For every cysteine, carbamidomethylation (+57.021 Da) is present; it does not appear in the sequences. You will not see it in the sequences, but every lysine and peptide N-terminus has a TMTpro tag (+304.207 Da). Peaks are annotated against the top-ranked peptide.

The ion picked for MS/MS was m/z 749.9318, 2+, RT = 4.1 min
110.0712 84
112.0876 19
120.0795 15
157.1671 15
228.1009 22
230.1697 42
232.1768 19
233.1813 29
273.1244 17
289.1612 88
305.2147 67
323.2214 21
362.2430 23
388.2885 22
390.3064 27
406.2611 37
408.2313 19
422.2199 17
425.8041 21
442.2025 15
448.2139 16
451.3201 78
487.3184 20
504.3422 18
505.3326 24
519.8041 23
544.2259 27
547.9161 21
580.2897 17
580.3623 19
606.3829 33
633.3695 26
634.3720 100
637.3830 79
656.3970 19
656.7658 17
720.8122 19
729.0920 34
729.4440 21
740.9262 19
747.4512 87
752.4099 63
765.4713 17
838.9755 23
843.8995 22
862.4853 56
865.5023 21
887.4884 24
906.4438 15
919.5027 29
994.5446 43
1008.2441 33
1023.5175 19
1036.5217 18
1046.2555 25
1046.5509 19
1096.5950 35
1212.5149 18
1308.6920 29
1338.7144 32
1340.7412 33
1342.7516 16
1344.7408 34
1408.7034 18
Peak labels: y1 +K at 451.32; y2 +E at 580.36; y3 +G at 637.38; y4 +N[Deamidated] at 752.41; y5 +I at 865.50; y6 +E at 994.54; b1 +T at 406.26; b2 +V at 505.33; b3 +E at 634.37; b4 +I at 747.45; b5 +N[Deamidated] at 862.49; b6 +G at 919.50; b2-H2O at 487.32; b4-H2O at 729.44; a3 at 606.38; precursor-H2O++ at 740.93; cleaved tag at 305.21
Top hit: TVEIN[Deamidated]GEK (99%)
Molecular formula: C53[13C]14H113N11[15N]4O22
Explained intensity: 40%
Bond coverage: 7 of 7
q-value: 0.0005
Measured neutral mass: 1497.849 Da

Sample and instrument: Taxonomy: Homo sapiens. Recorded for this sample: run type: fraction series; material: spinal cord tissue; extract: high-pH reversed-phase peptide fraction; fraction: 57. Peptides were produced with trypsin as the protease. Peptides were fragmented with HCD and the spectra were recorded on Orbitrap Astral.